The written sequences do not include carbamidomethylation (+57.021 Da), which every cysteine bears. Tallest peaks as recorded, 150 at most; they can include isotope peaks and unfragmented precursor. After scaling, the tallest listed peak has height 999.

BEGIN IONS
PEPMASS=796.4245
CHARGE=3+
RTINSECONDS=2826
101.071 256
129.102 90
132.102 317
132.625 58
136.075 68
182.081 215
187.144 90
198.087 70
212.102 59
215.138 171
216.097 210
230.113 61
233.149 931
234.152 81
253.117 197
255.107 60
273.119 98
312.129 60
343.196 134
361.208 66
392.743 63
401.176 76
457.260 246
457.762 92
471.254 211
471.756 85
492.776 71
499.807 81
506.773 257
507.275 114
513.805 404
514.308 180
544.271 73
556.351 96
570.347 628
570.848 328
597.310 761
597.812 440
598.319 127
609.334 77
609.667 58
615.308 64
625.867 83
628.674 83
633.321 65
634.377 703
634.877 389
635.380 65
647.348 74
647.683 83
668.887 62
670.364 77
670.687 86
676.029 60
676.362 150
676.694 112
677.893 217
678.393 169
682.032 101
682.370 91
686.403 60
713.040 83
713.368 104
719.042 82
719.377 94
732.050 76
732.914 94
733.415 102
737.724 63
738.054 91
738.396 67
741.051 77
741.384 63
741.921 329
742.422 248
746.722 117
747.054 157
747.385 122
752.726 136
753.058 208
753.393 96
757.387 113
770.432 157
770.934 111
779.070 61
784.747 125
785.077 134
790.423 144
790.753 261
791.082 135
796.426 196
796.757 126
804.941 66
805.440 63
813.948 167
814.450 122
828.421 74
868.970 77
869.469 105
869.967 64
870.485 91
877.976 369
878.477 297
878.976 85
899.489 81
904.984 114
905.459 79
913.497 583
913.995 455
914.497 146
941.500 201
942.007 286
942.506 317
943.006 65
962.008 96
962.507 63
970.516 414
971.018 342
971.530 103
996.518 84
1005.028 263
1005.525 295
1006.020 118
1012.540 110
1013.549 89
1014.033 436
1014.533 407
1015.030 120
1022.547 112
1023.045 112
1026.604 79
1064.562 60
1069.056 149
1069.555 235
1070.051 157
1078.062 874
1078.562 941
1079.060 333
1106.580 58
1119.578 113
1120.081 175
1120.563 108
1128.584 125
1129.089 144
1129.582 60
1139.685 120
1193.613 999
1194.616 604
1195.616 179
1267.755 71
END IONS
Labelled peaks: 132.102 -> y1 +L | 233.149 -> y2 +T | 361.208 -> y3 +Q | 633.321 -> y7 | 392.743 -> b7 2+ | 457.260 -> b8 2+ +E | 1026.604 -> b9 +L | 513.805 -> b9 2+ | 1139.685 -> b10 +L | 570.347 -> b10 2+ | 1267.755 -> b11 +Q | 634.377 -> b11 2+ | 677.893 -> b12 2+ +S | 741.921 -> b13 2+ +Q | 770.432 -> b14 2+ +G | 813.948 -> b15 2+ +S | 877.976 -> b16 2+ +Q | 913.497 -> b17 2+ +A | 942.007 -> b18 2+ +G | 970.516 -> b19 2+ +G | 1014.033 -> b20 2+ +S | 1078.062 -> b21 2+ +Q | 1128.584 -> b22 2+ +T | 215.138 -> y2-H2O | 343.196 -> y3-H2O | 544.271 -> y6-H2O | 615.308 -> y7-H2O | 625.867 -> b11-NH3 2+ | 668.887 -> b12-H2O 2+ | 732.914 -> b13-H2O 2+ | 733.415 -> b13-NH3 2+ | 804.941 -> b15-H2O 2+ | 868.970 -> b16-H2O 2+ | 869.469 -> b16-NH3 2+ | 904.984 -> b17-NH3 2+ | 962.008 -> b19-NH3 2+ | 1005.028 -> b20-H2O 2+ | 1069.056 -> b21-H2O 2+ | 1069.555 -> b21-NH3 2+ | 1119.578 -> b22-H2O 2+ | 1120.081 -> b22-NH3 2+ | 790.423 -> precursor-H2O 3+ | 790.753 -> precursor-NH3 3+ | 796.426 -> precursor 3+ | 198.087 -> int. QS-H2O | 212.102 -> int. QT-H2O | 216.097 -> int. QS | 230.113 -> int. QT | 255.107 -> int. SQG-H2O | 273.119 -> int. SQG | 401.176 -> int. QSQG | 514.308 -> int. QRKT | 101.071 -> imm Q | 234.152 -> y2 M+1 | 457.762 -> b8 2+ M+1 | 570.848 -> b10 2+ M+1 | 634.877 -> b11 2+ M+1 | 635.380 -> b11 2+ M+2 | 678.393 -> b12 2+ M+1 | 742.422 -> b13 2+ M+1 | 770.934 -> b14 2+ M+1 | 791.082 -> precursor-NH3 3+ M+1 | 796.757 -> precursor 3+ M+1 | 805.440 -> b15-H2O 2+ M+1 | 814.450 -> b15 2+ M+1 | 869.967 -> b16-NH3 2+ M+1 | 878.477 -> b16 2+ M+1 | 878.976 -> b16 2+ M+2 | 913.995 -> b17 2+ M+1 | 914.497 -> b17 2+ M+2 | 942.506 -> b18 2+ M+1 | 943.006 -> b18 2+ M+2 | 962.507 -> b19-NH3 2+ M+1 | 971.018 -> b19 2+ M+1 | 1005.525 -> b20-H2O 2+ M+1 | 1006.020 -> b20-H2O 2+ M+2 | 1014.533 -> b20 2+ M+1 | 1015.030 -> b20 2+ M+2 | 1070.051 -> b21-NH3 2+ M+1 | 1078.562 -> b21 2+ M+1 | 1079.060 -> b21 2+ M+2 | 1129.089 -> b22 2+ M+1 | 1129.582 -> b22 2+ M+2
Candidates, best first:
#1 KQRKTAAELLQSQGSQAGGSQTL (prob. 99%)
Formula: C98H171N33O36 | Error: -2.0 ppm | Cleavages seen: 16 of 22 | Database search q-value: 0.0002 | Protein: Septin-6 (SEPTIN6, Q14141) | Position in protein: 397-419 | Species: Homo sapiens | Precursor neutral mass: 2386.252 Da | Order not shown by the fragments: K1-A7

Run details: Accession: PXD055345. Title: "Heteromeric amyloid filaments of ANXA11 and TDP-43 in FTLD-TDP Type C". organism=Homo sapiens. The sample: material: prefrontal cortex, sarkosyl-insoluble filament extract; clinical group: FTLD-TDP type C; extract: sarkosyl-insoluble, chymotrypsin digest; fraction: 1. Protease for the digest: chymotrypsin. Tandem mass spectra were obtained on Q Exactive Plus by means of HCD fragmentation.